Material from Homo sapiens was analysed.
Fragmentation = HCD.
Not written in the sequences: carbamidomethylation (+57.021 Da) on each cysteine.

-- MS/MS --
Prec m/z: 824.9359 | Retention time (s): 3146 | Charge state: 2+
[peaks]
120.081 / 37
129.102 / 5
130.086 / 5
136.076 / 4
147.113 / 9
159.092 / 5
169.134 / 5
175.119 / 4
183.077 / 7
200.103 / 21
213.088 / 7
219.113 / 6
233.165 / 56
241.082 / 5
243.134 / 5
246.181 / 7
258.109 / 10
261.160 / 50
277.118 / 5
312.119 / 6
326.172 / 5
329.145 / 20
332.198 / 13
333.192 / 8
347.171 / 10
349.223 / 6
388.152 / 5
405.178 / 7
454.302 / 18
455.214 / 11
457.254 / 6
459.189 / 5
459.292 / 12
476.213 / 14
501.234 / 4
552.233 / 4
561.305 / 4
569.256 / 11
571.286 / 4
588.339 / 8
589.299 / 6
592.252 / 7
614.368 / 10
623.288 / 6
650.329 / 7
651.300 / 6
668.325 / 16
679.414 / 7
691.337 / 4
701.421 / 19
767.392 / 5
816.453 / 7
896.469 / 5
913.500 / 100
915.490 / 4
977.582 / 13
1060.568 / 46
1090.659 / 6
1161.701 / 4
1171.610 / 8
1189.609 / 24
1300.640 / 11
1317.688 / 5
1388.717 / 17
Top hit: IFAQEFPDLENVVK
Chance of being right: 99%
Modifications: none | Mass error: +3.9 ppm | Protein: Deoxyribonuclease-2-alpha (DNASE2, O00115) | Measured neutral mass: 1647.857 Da | Order not shown by the fragments: I1-F2, N11-V12
Explained peaks: 147.113 -> y1 | 246.181 -> y2 | 459.292 -> y4 | 588.339 -> y5 | 701.421 -> y6 | 816.453 -> y7 | 913.500 -> y8 | 457.254 -> y8^2+ | 1060.568 -> y9 | 1189.609 -> y10 | 1388.717 -> y12 | 261.160 -> b2 | 332.198 -> b3 | 589.299 -> b5 | 129.102 -> y1-18 | 130.086 -> y1-17 | 896.469 -> y8-17 | 1171.610 -> y10-18 | 1300.640 -> y11-17 | 650.329 -> y11-18^2+ | 571.286 -> b5-18 | 233.165 -> a2 | 561.305 -> a5 | 200.103 -> internal-AQ | 213.088 -> internal-PD | 219.113 -> internal-FA | 243.134 -> internal-LE | 258.109 -> internal-QE | 277.118 -> internal-EF | 326.172 -> internal-PDL | 329.145 -> internal-AQE | 347.171 -> internal-FAQ | 405.178 -> internal-QEF | 455.214 -> internal-PDLE | 476.213 -> internal-FAQE | 569.256 -> internal-PDLEN | 668.325 -> internal-PDLENV | 120.081 -> imm F